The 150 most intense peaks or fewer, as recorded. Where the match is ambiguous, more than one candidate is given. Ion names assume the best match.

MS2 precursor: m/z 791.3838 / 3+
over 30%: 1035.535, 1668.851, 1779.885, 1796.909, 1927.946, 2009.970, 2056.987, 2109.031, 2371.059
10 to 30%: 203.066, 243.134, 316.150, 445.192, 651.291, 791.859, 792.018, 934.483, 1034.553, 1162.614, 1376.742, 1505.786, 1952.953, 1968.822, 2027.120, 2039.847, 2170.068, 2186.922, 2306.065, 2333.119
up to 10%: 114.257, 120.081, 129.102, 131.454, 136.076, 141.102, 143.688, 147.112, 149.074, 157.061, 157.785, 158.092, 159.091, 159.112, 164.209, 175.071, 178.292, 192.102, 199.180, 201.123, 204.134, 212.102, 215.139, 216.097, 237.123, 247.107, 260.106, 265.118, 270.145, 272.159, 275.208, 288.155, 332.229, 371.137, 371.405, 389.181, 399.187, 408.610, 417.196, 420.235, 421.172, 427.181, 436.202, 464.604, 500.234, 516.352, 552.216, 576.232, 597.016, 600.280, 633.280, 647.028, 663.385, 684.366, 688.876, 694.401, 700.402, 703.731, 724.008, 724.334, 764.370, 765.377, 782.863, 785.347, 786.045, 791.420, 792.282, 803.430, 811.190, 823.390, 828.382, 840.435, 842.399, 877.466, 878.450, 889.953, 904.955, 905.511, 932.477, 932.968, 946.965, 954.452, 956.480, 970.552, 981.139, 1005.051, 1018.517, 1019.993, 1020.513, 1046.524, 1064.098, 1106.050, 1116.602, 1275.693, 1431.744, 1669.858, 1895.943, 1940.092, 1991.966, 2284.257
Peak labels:
129.10 y1-H2O
136.08 Imm-Y
147.11 y1
175.07 a2
203.07 b2
215.14 internal TL
243.13 internal LE
260.11 internal MQ
288.16 a3
316.15 b3
332.23 y2
417.20 a4
421.17 internal QYE
427.18 b4-H2O
445.19 b4
500.23 internal LQEE
516.35 y4
576.23 b5
663.39 y5
688.88 y11²⁺
889.95 y14-H2O²⁺
905.51 y7
970.55 y8-CH4SO
1019.99 y16-H2O²⁺
1034.55 y8
1162.61 y9
1275.69 y10
1376.74 y11
1505.79 y12
1668.85 y13
1669.86 y13 13C
1779.89 y14-NH3
1796.91 y14
1927.95 y15
2056.99 y16
2170.07 y17
Candidate: SDLEMQYETLQEELM(ox)ALK(cam)K (prob. 0.75)
Neutral mass: 2371.130 Da

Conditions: The sample was obtained from Mus musculus. The sample: material: CD4+ effector T cells; extract: Strep-Tactin affinity purification of PD-1 complexes. enzyme=trypsin. Acquisition instrument: Orbitrap Fusion Lumos. The peak lists were processed by MaxQuant, which moves fragments of known charge to their 1+ m/z.